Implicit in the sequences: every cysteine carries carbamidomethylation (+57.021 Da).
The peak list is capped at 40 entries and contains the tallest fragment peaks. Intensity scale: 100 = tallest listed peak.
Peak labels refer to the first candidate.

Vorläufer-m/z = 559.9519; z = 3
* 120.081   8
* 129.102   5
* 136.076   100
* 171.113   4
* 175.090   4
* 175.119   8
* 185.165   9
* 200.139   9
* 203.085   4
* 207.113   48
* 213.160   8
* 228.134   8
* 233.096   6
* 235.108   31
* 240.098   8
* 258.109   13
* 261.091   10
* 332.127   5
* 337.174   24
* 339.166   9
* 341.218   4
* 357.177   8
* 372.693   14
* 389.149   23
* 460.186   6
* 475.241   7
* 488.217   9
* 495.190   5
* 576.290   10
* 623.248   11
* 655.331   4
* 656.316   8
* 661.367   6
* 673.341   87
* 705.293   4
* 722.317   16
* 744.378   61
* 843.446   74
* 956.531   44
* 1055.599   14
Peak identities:
ion	m/z
immonium Y	136.076
VA internal	171.113
AM-CO internal	175.090
y_1	175.119
VI-CO internal	185.165
QV-CO internal	200.139
AM internal	203.085
a_2	207.113
VI internal	213.160
QV internal	228.134
ME-CO internal	233.096
b_2	235.108
EQ-H2O internal	240.098
EQ internal	258.109
ME internal	261.091
AME internal	332.127
y_5++	337.174
EQV-H2O internal	339.166
QVI internal	341.218
EQV internal	357.177
y_6++	372.693
MEQ internal	389.149
AMEQ internal	460.186
y_3	475.241
MEQV internal	488.217
b_4	495.190
y_4	576.290
b_5	623.248
y_5-H2O	655.331
y_5-NH3	656.316
y_5	673.341
b_6-NH3	705.293
b_6	722.317
y_6	744.378
y_7	843.446
y_8	956.531
y_9	1055.599
Ranked matches:
* YAMEQVIVAPTHYR (confidence 99%)
Modifications: none | Calculated mass: 1676.8345 Da | Share of listed intensity explained: 97% | Cleavages seen: 10 of 13 | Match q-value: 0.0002

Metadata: Peptides were produced with trypsin as the protease. Mass spectrometer Orbitrap Exploris 480, fragmentation HCD.